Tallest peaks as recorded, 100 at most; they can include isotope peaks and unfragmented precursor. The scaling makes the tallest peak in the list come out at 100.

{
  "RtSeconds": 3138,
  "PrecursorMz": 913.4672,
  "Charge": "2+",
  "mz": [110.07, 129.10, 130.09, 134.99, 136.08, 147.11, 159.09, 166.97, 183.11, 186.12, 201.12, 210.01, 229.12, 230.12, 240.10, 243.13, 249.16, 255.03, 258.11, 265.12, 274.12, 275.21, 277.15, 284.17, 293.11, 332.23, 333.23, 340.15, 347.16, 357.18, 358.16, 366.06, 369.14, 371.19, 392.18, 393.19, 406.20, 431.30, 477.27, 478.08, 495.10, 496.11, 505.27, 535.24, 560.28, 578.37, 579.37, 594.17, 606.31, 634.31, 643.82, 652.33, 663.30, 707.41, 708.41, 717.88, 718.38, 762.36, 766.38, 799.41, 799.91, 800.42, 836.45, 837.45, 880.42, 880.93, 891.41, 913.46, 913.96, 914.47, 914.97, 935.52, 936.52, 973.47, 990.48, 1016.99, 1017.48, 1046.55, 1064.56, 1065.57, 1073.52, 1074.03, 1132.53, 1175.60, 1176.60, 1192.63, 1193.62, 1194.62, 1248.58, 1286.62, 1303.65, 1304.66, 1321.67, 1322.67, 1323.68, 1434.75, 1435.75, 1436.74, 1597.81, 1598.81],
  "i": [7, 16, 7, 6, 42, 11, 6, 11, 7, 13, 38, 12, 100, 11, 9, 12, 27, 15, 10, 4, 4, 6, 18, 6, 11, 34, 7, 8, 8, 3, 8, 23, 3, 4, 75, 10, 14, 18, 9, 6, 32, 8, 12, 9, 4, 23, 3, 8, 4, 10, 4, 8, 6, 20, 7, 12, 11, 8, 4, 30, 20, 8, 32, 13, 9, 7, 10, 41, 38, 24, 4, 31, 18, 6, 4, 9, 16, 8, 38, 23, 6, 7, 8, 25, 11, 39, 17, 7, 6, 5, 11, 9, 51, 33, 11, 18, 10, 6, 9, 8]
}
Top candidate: VQ[Deamidated]YLEQEVEEFVGKK (99%)
Modified residues: deamidation on Q2
Chemical formula: C83H128N18O28
Backbone bonds with an ion: 13 of 14
Neutral mass: 1824.920 Da
Residues the ladder does not order: V1-Q2
What each peak is:
- 229.12: b2
- 392.18: b3
- 1321.67: y11
- 136.08: Y immonium
- 913.46: precursor++
- 1192.63: y10
- 913.96: precursor++ 13C
- 201.12: a2
- 1064.56: y9
- 332.23: y3
- 1322.67: y11 13C
- 836.45: y7
- 935.52: y8
- 799.41: y13++
- 249.16: int(YL-CO)
- 1175.60: y10-NH3
- 914.47: precursor++ 13C2
- 1065.57: y9 13C
- 578.37: y5
- 799.91: y13++ 13C
- 707.41: y6
- 936.52: y8 13C
- 431.30: y4
- 1434.75: y12
- 277.15: int(YL)
- 129.10: y1-H2O
- 186.12: int(GK)
- 837.45: y7 13C
- 717.88: y12++
- 505.27: b4
- 243.13: int(LE)
- 1176.60: y10-NH3 13C
- 1303.65: y11-H2O
- 147.11: y1
- 1323.68: y11 13C2
- 718.38: y12++ 13C
- 230.12: b2 13C
- 293.11: int(Q[Deamidated]Y)
- 891.41: b7
- 258.11: int(EQ)
- 634.31: b5
- 1435.75: y12 13C
- 393.19: b3 13C
- 477.27: a4
- 535.24: int(Q[Deamidated]YLE)
- 240.10: int(EQ-H2O)
- 1304.66: y11-H2O 13C
- 1597.81: y13
- 358.16: int(EVE)
- 762.36: b6
- 340.15: int(EVE-H2O)
- 652.33: y11-H2O++
- 1046.55: y9-H2O
- 800.42: y13++ 13C2
- 1598.81: y13 13C
- 333.23: y3 13C
- 708.41: y6 13C
- 130.09: y1-NH3
- 275.21: y2
- 1436.74: y12 13C2
- 265.12: int(Q[Deamidated]Y-CO)
- 990.48: b8
- 914.97: precursor++ 13C3
- 371.19: int(LEQ)
- 579.37: y5 13C
- 357.18: int(QEV)

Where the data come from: Organism: Homo sapiens. Cleavage enzyme: trypsin. The method of fragmentation was HCD.